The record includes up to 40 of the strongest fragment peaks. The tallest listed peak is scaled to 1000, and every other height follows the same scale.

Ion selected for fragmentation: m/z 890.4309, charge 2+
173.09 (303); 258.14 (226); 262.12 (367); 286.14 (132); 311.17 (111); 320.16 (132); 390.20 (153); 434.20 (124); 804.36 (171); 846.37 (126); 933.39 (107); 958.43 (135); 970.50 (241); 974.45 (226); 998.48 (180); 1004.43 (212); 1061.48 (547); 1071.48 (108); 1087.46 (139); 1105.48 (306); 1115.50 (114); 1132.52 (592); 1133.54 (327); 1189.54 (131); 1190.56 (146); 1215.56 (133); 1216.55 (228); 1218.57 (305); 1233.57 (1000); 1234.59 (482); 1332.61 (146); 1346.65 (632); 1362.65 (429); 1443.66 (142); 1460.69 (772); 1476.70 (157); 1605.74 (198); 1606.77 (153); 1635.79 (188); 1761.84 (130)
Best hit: not identified

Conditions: Experimental condition: organism: Cuerna striata; material: spermatostyles (pooled from several males); extract: SDS-PAGE gel slice, in-gel tryptic digest; fraction: gel slice 4. Enzyme: trypsin. The instrument used was Orbitrap Fusion Lumos.